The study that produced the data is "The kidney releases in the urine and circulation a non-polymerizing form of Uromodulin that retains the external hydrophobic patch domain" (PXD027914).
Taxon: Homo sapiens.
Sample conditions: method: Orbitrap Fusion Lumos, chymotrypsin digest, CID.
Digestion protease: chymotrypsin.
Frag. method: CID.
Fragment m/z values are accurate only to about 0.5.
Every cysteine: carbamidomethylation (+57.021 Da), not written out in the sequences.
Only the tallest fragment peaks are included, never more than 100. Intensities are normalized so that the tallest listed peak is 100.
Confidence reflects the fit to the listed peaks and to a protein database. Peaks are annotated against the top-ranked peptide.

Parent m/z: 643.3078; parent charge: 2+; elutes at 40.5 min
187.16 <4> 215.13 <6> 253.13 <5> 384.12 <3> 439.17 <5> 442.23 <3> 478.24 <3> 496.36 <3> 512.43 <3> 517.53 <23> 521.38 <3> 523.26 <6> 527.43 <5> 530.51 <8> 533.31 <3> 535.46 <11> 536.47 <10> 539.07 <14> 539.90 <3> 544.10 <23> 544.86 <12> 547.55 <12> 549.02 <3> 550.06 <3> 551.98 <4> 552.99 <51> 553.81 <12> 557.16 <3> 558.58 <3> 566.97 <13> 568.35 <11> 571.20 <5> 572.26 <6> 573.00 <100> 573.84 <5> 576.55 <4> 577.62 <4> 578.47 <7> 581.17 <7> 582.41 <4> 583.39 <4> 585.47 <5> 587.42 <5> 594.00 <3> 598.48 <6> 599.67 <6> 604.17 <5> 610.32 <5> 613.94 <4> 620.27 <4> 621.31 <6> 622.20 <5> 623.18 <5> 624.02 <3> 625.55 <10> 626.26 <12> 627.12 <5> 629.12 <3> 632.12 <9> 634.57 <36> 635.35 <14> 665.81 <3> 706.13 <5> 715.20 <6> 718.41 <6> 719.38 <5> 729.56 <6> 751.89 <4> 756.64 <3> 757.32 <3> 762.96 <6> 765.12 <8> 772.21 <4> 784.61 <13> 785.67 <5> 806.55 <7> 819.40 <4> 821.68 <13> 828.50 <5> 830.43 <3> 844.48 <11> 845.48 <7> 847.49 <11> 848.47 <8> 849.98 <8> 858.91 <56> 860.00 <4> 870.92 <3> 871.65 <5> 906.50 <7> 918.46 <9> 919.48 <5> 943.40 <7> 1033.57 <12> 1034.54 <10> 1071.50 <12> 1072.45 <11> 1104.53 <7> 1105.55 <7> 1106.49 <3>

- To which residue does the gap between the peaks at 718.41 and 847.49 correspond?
  The residue matching the gap of 129.08 is glutamate (E), residue mass 129.04.

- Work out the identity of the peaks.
  - 187.16: a2
- 215.13: b2
- 253.13: y2
- 517.53: b9 2+
- 552.99: b10 2+
- 568.35: y5
- 634.57: p-H2O 2+
- 718.41: b6
- 830.43: b7-NH3
- 847.49: b7
- 918.46: b8
- 919.48: b8 isotope
- 943.40: y8
- 1033.57: b9
- 1034.54: b9 isotope
- 1071.50: y9
- 1104.53: b10

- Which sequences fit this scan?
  {"TLKNNFEADAY": "99%"}

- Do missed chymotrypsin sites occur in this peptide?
  2 missed: after L2 and F6.

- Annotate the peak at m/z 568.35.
  For m/z 568.35, the assignment is y5: the last 5 residues (EADAY), charge 1+.

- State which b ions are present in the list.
  b2, b6, b7, b8, b9 and b10.

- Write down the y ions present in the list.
  y2, y5, y8 and y9.